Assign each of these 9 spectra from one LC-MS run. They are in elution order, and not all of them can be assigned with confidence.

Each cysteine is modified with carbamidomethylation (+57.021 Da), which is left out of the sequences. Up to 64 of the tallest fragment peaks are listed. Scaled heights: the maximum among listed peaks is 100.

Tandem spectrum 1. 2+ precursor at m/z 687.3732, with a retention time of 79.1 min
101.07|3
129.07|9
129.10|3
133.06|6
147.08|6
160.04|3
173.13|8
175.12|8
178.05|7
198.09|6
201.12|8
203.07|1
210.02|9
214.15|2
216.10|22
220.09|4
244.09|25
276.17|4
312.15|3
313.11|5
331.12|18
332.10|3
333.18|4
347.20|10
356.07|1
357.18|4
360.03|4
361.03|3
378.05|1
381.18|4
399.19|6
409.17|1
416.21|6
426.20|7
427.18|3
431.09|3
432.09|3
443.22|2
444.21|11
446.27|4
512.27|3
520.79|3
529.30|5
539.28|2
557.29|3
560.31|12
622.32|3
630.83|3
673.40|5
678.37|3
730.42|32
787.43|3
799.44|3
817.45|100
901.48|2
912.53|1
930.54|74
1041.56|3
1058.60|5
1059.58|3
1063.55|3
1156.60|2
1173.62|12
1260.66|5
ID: LSN[+0.9840]QISGLNVATR
Match confidence: high, 95%
Alternative assignments: LSNQ[+0.9840]ISGLNVATR [very low, 5%]
The fragments leave the site open.
Peak assignments for the first candidate: 101.07 imm(Q), 173.13 a(2), 175.12 y(1), 201.12 b(2), 203.07 internal SN[+0.9840], 216.10 internal N[+0.9840]Q-CO, 244.09 internal N[+0.9840]Q, 276.17 y(2), 313.11 internal SN[+0.9840]Q-H2O, 331.12 internal SN[+0.9840]Q, 347.20 y(3), 357.18 internal N[+0.9840]QI, 416.21 a(4), 426.20 b(4)-H2O, 427.18 b(4)-NH3, 444.21 b(4), 446.27 y(4), 520.79 y(10)-H2O²⁺, 529.30 a(5), 539.28 b(5)-H2O, 557.29 b(5), 560.31 y(5), 622.32 y(12)-NH3²⁺, 630.83 y(12)²⁺, 673.40 y(6), 678.37 precursor-H2O²⁺, 730.42 y(7), 799.44 y(8)-H2O, 817.45 y(8), 912.53 y(9)-H2O, 930.54 y(9), 1041.56 y(10)-NH3, 1058.60 y(10), 1156.60 y(11)-NH3, 1173.62 y(11), 1260.66 y(12)

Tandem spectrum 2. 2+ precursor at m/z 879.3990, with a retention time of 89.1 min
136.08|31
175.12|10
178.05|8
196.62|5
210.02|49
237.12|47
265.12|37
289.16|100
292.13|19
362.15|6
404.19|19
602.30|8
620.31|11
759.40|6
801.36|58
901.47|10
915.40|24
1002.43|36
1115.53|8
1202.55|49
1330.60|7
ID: TYYQSLSNPNWN[+0.9840]NR
Match confidence: high, 95%
Peak assignments: 136.08 imm(Y), 175.12 y(1), 237.12 a(2), 265.12 b(2), 289.16 y(2), 292.13 internal YQ, 404.19 y(3), 801.36 y(6), 915.40 y(7), 1002.43 y(8), 1115.53 y(9), 1202.55 y(10), 1330.60 y(11)

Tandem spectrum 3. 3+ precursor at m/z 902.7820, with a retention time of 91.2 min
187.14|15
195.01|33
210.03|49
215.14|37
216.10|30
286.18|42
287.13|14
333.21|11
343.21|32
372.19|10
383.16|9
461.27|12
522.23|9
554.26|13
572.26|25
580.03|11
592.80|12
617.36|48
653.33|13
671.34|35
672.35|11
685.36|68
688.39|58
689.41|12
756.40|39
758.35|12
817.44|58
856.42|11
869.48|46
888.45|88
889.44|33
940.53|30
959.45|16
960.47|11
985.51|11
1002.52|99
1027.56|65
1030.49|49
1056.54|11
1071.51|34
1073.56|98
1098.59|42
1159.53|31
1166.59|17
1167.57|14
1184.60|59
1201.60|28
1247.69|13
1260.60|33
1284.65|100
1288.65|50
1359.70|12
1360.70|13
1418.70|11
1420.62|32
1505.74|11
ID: ATN[+0.9840]GQVVGQSQLYASQANAEAGVQSVK
Match confidence: high, 85%
Alternative assignments: ATNGQ[+0.9840]VVGQSQLYASQANAEAGVQSVK [very low, 15%]
The fragments leave the site open.
Peak assignments for the first candidate: 216.10 internal QS, 287.13 internal ASQ, 333.21 y(3), 372.19 internal VGQS, 461.27 y(4), 554.26 b(6)-H2O, 572.26 b(6), 592.80 y(12)-NH3²⁺, 617.36 y(6), 653.33 b(7)-H2O, 671.34 b(7), 688.39 y(7), 817.44 y(8), 856.42 b(9), 985.51 y(10)-NH3, 1002.52 y(10), 1056.54 y(11)-NH3, 1071.51 b(11), 1073.56 y(11), 1166.59 b(12)-H2O, 1167.57 b(12)-NH3, 1184.60 b(12), 1201.60 y(12), 1288.65 y(13), 1359.70 y(14), 1360.70 y(14) 13C, 1418.70 b(14), 1505.74 b(15)

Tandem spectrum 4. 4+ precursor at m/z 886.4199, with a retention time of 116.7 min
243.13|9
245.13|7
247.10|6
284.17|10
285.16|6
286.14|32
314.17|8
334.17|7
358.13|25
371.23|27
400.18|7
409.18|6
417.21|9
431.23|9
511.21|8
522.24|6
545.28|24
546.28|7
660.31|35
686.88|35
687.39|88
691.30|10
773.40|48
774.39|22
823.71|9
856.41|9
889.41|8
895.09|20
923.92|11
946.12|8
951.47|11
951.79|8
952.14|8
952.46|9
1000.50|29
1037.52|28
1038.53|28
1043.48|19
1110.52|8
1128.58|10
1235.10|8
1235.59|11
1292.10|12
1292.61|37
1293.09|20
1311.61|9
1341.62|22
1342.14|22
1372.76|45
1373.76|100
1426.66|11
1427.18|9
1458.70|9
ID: AVNDQYGIVN[+0.9840]GHVETVHSYTNDQNLIDNFHK
Match confidence: moderate, 65%
Alternative assignments: AVNDQYGIVNGHVETVHSYTN[+0.9840]DQNLIDNFHK [very low, 15%]
The fragments leave the site open.
Peak assignments for the first candidate: 284.17 y(2), 285.16 b(3), 334.17 y(8)³⁺, 358.13 internal NDQ, 400.18 b(4), 409.18 internal VN[+0.9840]GH, 431.23 y(3), 511.21 b(5)-NH3, 545.28 y(4), 660.31 y(5), 691.30 b(6), 773.40 y(6), 951.47 y(25)³⁺, 952.46 b(18)-H2O²⁺, 1128.58 y(9), 1292.10 y(22)²⁺, 1341.62 y(23)²⁺, 1426.66 y(25)²⁺, 1458.70 y(12)

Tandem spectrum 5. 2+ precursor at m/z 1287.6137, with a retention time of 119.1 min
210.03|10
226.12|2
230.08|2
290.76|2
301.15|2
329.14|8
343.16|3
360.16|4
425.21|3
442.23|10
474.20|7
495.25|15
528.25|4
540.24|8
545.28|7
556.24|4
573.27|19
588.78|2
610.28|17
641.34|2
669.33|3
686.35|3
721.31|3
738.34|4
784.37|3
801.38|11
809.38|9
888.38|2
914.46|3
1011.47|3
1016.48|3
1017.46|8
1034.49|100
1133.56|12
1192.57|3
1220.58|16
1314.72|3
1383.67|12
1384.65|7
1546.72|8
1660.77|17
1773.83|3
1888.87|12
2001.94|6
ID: MLDNVIDINYYSVPQAQN[+0.9840]SNFK
Match confidence: very high, 98%
Peak assignments: 226.12 internal PQ, 230.08 internal DN, 329.14 internal DNV, 343.16 internal LDN, 360.16 b(3), 442.23 internal LDNV, 474.20 b(4), 495.25 y(4), 540.24 internal PQAQN[+0.9840], 545.28 a(5), 556.24 b(5)-NH3, 573.27 b(5), 610.28 y(5), 669.33 b(6)-NH3, 686.35 b(6), 721.31 y(6)-NH3, 738.34 y(6), 784.37 b(7)-NH3, 801.38 b(7), 809.38 y(7), 914.46 b(8), 1011.47 b(9)-NH3, 1016.48 y(9)-H2O, 1017.46 y(9)-NH3, 1034.49 y(9), 1133.56 y(10), 1220.58 y(11), 1383.67 y(12), 1546.72 y(13), 1660.77 y(14), 1773.83 y(15), 1888.87 y(16), 2001.94 y(17)

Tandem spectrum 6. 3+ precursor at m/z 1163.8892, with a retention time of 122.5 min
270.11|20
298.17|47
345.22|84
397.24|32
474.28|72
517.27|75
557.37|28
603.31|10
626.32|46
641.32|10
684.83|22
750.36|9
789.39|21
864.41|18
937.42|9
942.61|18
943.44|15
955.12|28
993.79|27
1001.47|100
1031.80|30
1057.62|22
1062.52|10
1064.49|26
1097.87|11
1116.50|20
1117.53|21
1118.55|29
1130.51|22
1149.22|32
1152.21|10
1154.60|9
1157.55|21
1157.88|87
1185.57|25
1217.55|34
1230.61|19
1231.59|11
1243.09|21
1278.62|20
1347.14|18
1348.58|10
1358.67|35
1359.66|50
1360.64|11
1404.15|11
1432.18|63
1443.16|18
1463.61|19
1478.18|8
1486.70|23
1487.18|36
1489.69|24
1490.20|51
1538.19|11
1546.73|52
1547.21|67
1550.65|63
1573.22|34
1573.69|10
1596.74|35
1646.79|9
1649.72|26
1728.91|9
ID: TPVVNNGGGHAN[+0.9840]HSLFWTVMSPQGGGRPDGDLGR isolated at M+1
Match confidence: low, 60%
Alternative assignments: TPVVNN[+0.9840]GGGHANHSLFWTVMSPQGGGRPDGDLGR isolated at M+1 [very low, 30%]
Peak assignments for the first candidate: 270.11 internal PDG, 298.17 b(3), 345.22 y(3), 397.24 b(4), 517.27 y(5), 641.32 y(13)²⁺, 684.83 y(14)²⁺, 750.36 y(15)²⁺, 937.42 b(18)-NH3²⁺, 943.44 y(18)²⁺, 1064.49 y(31)³⁺, 1157.55 precursor-H2O³⁺, 1157.88 precursor-NH3³⁺, 1185.57 y(22)²⁺, 1243.09 y(23)²⁺, 1278.62 y(24)²⁺, 1347.14 y(25)²⁺, 1404.15 y(27)²⁺, 1478.18 b(29)-NH3²⁺, 1486.70 b(29)²⁺, 1489.69 y(29)²⁺, 1490.20 y(29)²⁺ 13C, 1538.19 y(30)-NH3²⁺, 1546.73 y(30)²⁺

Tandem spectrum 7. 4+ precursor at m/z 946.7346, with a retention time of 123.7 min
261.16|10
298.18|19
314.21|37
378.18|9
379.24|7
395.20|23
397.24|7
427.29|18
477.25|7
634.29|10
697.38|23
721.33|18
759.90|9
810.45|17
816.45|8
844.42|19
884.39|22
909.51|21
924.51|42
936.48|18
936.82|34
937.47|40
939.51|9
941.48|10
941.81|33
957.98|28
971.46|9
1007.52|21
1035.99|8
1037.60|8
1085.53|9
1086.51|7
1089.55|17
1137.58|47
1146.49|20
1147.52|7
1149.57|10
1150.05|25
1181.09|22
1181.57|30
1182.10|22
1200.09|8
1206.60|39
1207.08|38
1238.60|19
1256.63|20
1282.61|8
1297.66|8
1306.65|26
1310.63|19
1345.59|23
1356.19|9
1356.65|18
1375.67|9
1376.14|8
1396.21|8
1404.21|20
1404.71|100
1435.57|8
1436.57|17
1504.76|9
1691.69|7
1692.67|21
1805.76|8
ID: IFTEEGVSIPVTVIEVEPN[+0.9840]RVTQFKTEETDGYR
Match confidence: moderate, 65%
Alternative assignments: IFTEEGVSIPVTVIEVEPNRVTQ[+0.9840]FKTEETDGYR [very low, 10%]
The fragments leave the site open.
Peak assignments for the first candidate: 261.16 b(2), 298.18 internal SIP, 314.21 internal TVI, 378.18 y(3)-NH3, 395.20 y(3), 397.24 internal VSIP, 936.82 y(24)³⁺, 971.46 y(16)²⁺, 1035.99 y(17)²⁺, 1085.53 y(18)²⁺, 1149.57 b(31)³⁺, 1150.05 y(19)²⁺, 1206.60 y(20)²⁺, 1297.66 y(22)-H2O²⁺, 1306.65 y(22)²⁺, 1356.19 y(23)²⁺, 1396.21 y(24)-NH3²⁺, 1404.71 y(24)²⁺, 1504.76 y(26)²⁺

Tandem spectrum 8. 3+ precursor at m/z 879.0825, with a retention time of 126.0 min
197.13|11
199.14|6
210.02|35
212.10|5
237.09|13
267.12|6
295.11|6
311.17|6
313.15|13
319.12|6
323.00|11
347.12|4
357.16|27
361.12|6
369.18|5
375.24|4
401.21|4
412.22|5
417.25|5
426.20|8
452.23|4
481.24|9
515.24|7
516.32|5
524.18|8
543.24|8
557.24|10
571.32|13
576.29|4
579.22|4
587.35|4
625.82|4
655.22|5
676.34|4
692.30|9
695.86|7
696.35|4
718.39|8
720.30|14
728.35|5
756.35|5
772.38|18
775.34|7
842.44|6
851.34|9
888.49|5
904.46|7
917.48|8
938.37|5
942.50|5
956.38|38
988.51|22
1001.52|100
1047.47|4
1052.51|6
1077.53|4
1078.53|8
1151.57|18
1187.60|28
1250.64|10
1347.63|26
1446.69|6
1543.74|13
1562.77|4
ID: VVGFLASDGAAYVTGATVPVN[+0.9840]GGMYMS
Match confidence: high, 90%
Peak assignments: 199.14 b(2), 237.09 y(2), 516.32 b(5), 587.35 b(6), 917.48 b(10), 938.37 y(9)-H2O, 956.38 y(9), 988.51 b(11), 1151.57 b(12), 1250.64 b(13), 1562.77 b(17)-H2O

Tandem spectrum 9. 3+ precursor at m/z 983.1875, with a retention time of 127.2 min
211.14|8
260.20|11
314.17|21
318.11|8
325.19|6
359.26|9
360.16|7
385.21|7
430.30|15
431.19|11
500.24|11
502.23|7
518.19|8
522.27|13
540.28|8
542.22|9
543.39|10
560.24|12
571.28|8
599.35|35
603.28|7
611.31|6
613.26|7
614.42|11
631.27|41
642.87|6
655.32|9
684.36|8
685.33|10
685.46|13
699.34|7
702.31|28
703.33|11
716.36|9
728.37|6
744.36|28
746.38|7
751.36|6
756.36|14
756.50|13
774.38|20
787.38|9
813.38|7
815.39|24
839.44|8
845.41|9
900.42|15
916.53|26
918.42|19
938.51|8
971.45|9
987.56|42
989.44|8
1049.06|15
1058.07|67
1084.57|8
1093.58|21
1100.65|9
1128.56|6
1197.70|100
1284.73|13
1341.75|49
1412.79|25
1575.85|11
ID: AEIMDAIAP[+15.9949]GGLGGTYAGSPIACAAALAVLK isolated at M+2
Match confidence: high, 90%
Peak assignments: 211.14 internal PI, 260.20 y(2), 314.17 b(3), 318.11 internal MDA, 359.26 y(3), 360.16 internal IMD, 430.30 y(4), 431.19 internal IMDA, 542.22 b(5)-H2O, 543.39 y(5), 560.24 b(5), 599.35 y(12)²⁺, 603.28 a(6), 613.26 b(6)-H2O, 614.42 y(6), 631.27 b(6), 642.87 y(13)²⁺, 685.46 y(7), 716.36 a(7), 744.36 b(7), 756.50 y(8), 815.39 b(8), 916.53 y(9), 987.56 y(10), 1100.65 y(11), 1197.70 y(12), 1284.73 y(13), 1341.75 y(14), 1412.79 y(15), 1575.85 y(16)

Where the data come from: Sampled organism(s): Pseudomonas aeruginosa PAO1. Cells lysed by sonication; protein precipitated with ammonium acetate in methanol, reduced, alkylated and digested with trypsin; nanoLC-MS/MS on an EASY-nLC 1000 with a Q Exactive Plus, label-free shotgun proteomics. Conditions of this sample: strain: PAO1; material: cell lysate; medium: iron-starvation medium. Cleaved with trypsin.